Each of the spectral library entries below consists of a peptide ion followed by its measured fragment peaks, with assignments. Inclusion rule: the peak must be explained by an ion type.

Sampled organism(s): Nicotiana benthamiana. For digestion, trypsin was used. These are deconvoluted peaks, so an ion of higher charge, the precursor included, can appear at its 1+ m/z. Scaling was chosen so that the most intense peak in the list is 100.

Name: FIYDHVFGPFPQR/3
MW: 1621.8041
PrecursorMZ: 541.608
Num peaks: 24
110.071 17 Imm-H
120.081 100 Imm-F
136.076 7 Imm-Y
175.119 11 y1
233.165 54 a2
237.135 7 HV internal
261.160 7 b2
383.202 6 y3-NH3
400.230 30 y3
416.157 33 YDH internal
515.224 13 YDHV internal
547.298 6 y4
644.351 23 y5
676.307 7 b5
701.372 40 y6
775.377 6 b6
848.441 83 y7
947.509 27 y8
979.468 10 b8
1084.567 23 y9
1199.598 8 y10
1344.648 7 y11-H2O
1362.659 27 y11
1475.745 14 y12
Certainty: high, 99%

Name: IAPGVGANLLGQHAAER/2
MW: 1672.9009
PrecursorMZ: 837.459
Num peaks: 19
155.081 2 PG internal
175.119 2 y1
199.180 2 LL-CO internal
227.175 2 LL internal
254.150 2 PGV internal
284.197 5 LLG internal
382.208 2 PGVGA internal
583.294 2 y5
768.373 8 y7
881.459 6 y8
994.542 3 y9
1108.584 4 y10
1179.616 2 y11
1236.643 13 y12
1335.714 4 y13
1392.737 2 y14
1472.764 7 y15-NH3
1489.786 100 y15
1560.824 8 y16
Certainty: high, 99%